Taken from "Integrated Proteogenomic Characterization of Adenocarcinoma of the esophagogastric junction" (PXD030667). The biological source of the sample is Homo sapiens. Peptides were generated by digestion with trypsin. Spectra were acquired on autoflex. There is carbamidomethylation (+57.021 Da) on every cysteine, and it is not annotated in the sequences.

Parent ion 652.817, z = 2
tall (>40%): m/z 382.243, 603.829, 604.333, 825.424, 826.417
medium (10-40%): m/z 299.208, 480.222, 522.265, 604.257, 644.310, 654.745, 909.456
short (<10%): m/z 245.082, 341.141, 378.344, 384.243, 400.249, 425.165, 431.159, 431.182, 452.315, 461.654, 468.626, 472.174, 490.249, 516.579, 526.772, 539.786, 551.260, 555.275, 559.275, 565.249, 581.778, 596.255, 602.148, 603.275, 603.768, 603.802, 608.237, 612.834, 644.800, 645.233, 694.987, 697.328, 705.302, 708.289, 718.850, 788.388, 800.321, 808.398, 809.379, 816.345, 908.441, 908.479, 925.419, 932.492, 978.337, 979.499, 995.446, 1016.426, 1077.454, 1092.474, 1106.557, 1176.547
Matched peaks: y7 at 825.424; y10 +VAT[+79.9663] at 1176.547; b3 +KVA at 299.208; b4 +T[+79.9663] at 480.222; y7-NH3 at 808.398; y9-H3PO4 at 979.499; y9-H3PO4^2+ at 490.249; y10-H3PO4^2+ at 539.786; b4-H3PO4 at 382.243; b9-H3PO4 at 932.492; parent-H3PO4^2+ at 603.829; parent-NH3^2+ at 644.310; int PPNQN at 551.260; parent-H3PO4^2+ iso1 at 604.333
Ranked matches: {"KVAT[+79.9663]PPNQNQK": 0.99}
Formula: C52H90N17O20P; Calculated monoisotopic mass: 1303.6286 Da; Intensity explained: 47%; Protein: Transmembrane protein 214 (TMEM214, Q6NUQ4); Location: 94-104; Organism: Homo sapiens; Neutral mass: 1303.619 Da; Stretches of unproven order: V2-A3, P5-K11